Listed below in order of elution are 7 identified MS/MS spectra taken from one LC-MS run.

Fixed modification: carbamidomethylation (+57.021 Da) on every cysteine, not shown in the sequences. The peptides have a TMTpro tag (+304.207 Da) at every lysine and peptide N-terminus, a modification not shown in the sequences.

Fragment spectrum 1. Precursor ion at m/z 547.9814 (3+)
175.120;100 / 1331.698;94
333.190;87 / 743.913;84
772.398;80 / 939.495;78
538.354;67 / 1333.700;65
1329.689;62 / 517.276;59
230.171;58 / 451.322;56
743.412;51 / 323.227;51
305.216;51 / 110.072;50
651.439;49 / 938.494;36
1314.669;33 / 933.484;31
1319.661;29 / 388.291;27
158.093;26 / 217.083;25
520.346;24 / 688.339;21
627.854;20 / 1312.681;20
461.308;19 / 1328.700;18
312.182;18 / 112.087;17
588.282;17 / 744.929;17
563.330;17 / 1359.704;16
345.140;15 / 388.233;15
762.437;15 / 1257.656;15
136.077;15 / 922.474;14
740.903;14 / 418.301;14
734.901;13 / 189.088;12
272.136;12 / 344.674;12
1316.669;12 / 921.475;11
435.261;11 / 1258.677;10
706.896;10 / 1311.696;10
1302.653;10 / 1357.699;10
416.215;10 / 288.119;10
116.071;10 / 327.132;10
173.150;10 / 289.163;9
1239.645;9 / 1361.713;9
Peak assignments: 175.120 = y1 +R, 289.163 = y2 +N, 388.233 = y3 +V, 517.276 = y4 +E, 418.301 = b1 +I, 563.330 = b4^2+ +CKD, 627.854 = b5^2+ +E, 158.093 = y1-NH3, 272.136 = y2-NH3, 112.087 = R-NH3 immonium, 305.216 = intact tag
Call: ICKDEVNR
Conf.: very likely, 90%
Matched intensity: 18%
Backbone bonds with an ion: 5 of 7
From protein: Dystrophin (Dmd, P11531)
Protein's organism: Mus musculus

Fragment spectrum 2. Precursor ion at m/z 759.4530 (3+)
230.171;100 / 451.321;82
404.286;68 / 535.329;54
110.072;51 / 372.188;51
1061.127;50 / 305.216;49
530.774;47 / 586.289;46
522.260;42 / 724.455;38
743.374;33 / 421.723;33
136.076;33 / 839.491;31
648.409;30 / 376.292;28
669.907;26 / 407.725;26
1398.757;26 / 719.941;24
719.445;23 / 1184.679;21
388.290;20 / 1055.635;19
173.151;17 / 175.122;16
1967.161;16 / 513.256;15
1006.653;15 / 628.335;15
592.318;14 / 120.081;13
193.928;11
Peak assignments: 451.321 = y1 +K, 724.455 = y4 +SSV, 839.491 = y5 +D, 404.286 = b1 +V, 535.329 = b2 +M, 648.409 = b3 +I, 669.907 = b6^2+ +KEE, 719.445 = b7^2+ +V, 376.292 = a1, 305.216 = intact tag, 719.941 = b7^2+ M+1
Call: VMIKEEVDSSVK
Conf.: near certain, 99%
Matched intensity: 38%
Backbone bonds with an ion: 7 of 11
From protein: SPATS2-like protein (Spats2l, Q91WJ7)
Protein's organism: Mus musculus

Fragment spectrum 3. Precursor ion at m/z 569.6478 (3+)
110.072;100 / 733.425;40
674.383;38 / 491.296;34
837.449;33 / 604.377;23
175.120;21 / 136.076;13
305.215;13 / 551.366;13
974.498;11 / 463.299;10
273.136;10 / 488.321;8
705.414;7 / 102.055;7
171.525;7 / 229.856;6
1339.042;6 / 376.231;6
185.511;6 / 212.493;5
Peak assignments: 175.120 = y1 +R, 488.321 = y4 +VTL, 674.383 = y6 +GE, 837.449 = y7 +Y, 974.498 = y8 +H, 491.296 = b1 +W, 604.377 = b2 +I, 733.425 = b3 +E, 463.299 = a1, 705.414 = a3, 102.055 = E immonium, 110.072 = H immonium, 136.076 = Y immonium, 305.215 = intact tag
Call: WIEHYGEVTLR
Conf.: near certain, 99%
Matched intensity: 86%
Backbone bonds with an ion: 7 of 10
From protein: Oxysterol-binding protein-related protein 6 (Osbpl6, Q8BXR9)
Protein's organism: Mus musculus

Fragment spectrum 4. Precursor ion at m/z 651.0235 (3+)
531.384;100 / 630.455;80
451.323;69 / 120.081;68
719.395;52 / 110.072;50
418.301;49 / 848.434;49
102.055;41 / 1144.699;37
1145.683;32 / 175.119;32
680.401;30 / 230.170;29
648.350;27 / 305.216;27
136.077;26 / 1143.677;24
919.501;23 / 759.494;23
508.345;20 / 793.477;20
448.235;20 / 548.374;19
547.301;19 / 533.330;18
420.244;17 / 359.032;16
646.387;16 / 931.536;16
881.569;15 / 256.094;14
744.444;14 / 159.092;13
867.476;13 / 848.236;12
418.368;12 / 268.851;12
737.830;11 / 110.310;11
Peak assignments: 175.119 = y1 +R, 448.235 = y3 +IC, 547.301 = y4 +V, 648.350 = y5 +T, 719.395 = y6 +A, 848.434 = y7 +E, 418.301 = b1 +L, 531.384 = b2 +L, 630.455 = b3 +V, 759.494 = b4 +E, 931.536 = b6 +DG, 102.055 = E immonium, 305.216 = intact tag
Call: LLVEDGTAEATVICR
Conf.: near certain, 99%
Matched intensity: 45%
Backbone bonds with an ion: 11 of 14
From protein: CST complex subunit CTC1 (Ctc1, Q5SUQ9)
Protein's organism: Mus musculus

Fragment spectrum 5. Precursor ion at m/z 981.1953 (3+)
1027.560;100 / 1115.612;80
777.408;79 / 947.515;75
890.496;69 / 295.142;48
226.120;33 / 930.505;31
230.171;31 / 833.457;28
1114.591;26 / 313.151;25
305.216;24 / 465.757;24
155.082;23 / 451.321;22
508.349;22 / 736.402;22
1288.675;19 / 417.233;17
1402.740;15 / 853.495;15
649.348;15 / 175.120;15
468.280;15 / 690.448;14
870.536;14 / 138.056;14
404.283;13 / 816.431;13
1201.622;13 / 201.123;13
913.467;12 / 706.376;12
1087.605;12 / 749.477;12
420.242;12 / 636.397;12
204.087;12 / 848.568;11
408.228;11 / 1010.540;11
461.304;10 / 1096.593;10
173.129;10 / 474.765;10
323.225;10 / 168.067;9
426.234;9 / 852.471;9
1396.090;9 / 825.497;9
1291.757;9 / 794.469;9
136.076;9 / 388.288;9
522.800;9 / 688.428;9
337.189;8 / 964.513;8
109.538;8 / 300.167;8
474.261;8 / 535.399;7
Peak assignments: 175.120 = y1 +R, 736.402 = y6, 833.457 = y7 +P, 417.233 = y7^2+, 930.505 = y8 +P, 465.757 = y8^2+, 1027.560 = y9 +P, 1114.591 = y10 +S, 1201.622 = y11 +S, 1288.675 = y12 +S, 420.242 = b1 +D, 649.348 = b3 +QT, 706.376 = b4 +G, 777.408 = b5 +A, 890.496 = b6 +L, 947.515 = b7 +G, 1115.612 = b9 +PA, 816.431 = y7-NH3, 408.228 = y7-H2O^2+, 913.467 = y8-NH3, 1010.540 = y9-NH3, 1096.593 = y10-H2O, 1087.605 = a9, 155.082 = int(GP), 173.129 = int(SI-CO), 201.123 = int(SI), 226.120 = int(GPA), 313.151 = int(PGAS), 426.234 = int(PGASI), 136.076 = Y immonium, 305.216 = intact tag
Call: DQTGALGPAPGASILSSSPPPPSTLYR
Conf.: near certain, 99%
Matched intensity: 67%
Backbone bonds with an ion: 15 of 26
From protein: Neuronal tyrosine-phosphorylated phosphoinositide-3-kinase adapter 2 (Nyap2, Q8BM65)
Protein's organism: Mus musculus

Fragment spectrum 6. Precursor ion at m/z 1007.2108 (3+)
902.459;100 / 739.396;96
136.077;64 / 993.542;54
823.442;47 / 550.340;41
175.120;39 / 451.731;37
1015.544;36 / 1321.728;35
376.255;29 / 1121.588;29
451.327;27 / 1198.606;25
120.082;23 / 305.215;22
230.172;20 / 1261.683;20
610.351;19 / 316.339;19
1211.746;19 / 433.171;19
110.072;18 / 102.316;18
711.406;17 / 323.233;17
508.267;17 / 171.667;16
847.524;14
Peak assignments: 175.120 = y1 +R, 550.340 = y4 +VYL, 823.442 = y7 +GTD, 993.542 = y9 +GI, 1121.588 = y10 +Q, 1321.728 = y12 +SL, 376.255 = b1 +A, 610.351 = b3 +YA, 739.396 = b4 +E, 902.459 = b5 +Y, 1015.544 = b6 +L, 1198.606 = b9-H2O, 711.406 = a4, 136.077 = Y immonium, 305.215 = intact tag
Call: AYAEYLGGSLQLQSLQGIGTDVYLR
Conf.: very likely, 90%
Matched intensity: 70%
Backbone bonds with an ion: 11 of 24
From protein: Branched-chain alpha-ketoacid dehydrogenase kinase (Bckdk, O55028)
Protein's organism: Mus musculus

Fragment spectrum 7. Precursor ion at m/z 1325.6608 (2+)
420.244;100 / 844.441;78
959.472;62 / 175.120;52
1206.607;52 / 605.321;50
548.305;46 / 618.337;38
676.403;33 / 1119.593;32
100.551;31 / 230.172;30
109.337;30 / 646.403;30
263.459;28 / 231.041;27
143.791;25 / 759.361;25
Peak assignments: 175.120 = y1 +R, 618.337 = y5, 844.441 = y7 +PE, 1206.607 = y10 +SFQ, 420.244 = b1 +D, 548.305 = b2 +Q, 605.321 = b3 +G, 959.472 = b6 +PEQ
Call: DQGPEQWLWSFQPELGCLR
Conf.: very likely, 90%
Matched intensity: 62%
Backbone bonds with an ion: 8 of 18
From protein: Plexin-B1 (Plxnb1, Q8CJH3)
Protein's organism: Mus musculus

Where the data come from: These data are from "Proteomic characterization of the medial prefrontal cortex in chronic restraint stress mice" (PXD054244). organism=Mus musculus. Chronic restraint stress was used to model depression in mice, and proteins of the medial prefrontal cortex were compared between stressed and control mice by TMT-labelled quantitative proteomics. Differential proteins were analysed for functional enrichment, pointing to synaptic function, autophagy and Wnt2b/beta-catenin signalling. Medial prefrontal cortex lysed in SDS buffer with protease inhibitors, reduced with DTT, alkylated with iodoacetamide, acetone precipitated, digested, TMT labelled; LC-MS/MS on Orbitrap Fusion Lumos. Sample conditions: material: medial prefrontal cortex. The proteins underwent trypsin digestion. MS/MS acquired on Orbitrap Fusion Lumos.